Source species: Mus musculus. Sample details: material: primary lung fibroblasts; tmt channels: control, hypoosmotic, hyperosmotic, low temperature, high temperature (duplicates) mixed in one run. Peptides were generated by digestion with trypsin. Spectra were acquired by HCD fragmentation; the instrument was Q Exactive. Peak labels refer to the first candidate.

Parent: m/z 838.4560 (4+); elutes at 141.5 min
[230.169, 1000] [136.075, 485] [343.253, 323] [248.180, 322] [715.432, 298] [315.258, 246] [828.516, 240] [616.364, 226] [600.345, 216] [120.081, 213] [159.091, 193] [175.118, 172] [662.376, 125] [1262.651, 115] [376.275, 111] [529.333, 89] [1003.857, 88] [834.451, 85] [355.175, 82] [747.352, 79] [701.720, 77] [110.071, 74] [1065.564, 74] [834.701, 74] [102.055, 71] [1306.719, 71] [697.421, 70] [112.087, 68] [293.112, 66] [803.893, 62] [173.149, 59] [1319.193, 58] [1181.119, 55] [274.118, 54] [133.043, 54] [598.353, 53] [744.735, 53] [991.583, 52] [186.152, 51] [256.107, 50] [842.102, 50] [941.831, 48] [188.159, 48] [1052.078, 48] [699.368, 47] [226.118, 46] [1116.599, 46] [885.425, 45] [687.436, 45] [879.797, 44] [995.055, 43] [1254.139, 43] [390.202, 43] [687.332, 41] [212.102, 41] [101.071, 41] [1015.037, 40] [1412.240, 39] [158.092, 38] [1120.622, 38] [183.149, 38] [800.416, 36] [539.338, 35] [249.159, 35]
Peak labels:
immonium Q	101.071
immonium E	102.055
immonium R-NH3	112.087
immonium F	120.081
immonium C(cam)	133.043
immonium Y	136.075
y1-NH3	158.092
immonium W	159.091
y1	175.118
int PQ	226.118
intact tag	230.169
int WS-H2O	256.107
int WS	274.118
int YE	293.112
a1	315.258
b1	343.253
b2	529.333
b3-H2O	598.353
y6	600.345
b3	616.364
y12^2	662.376
a4	687.436
b4-H2O	697.421
b4	715.432
b5	828.516
b6	991.583
b7	1120.622
y12-NH3	1306.719
Shortlist:
* [TMT6plex]-IWSVIYEENC[Carbamidomethyl]FK[TMT6plex]PQTIQRPLASGR (prob. 90%)
Elemental formula: C146[13C]8H242N38[15N]2O41S; Monoisotopic mass: 3349.8011 Da; Mass error: -1.8 ppm; Share of listed intensity explained: 67%; Cleavages seen: 10 of 23; Organism: Mus musculus; Observed mass: 3349.795 Da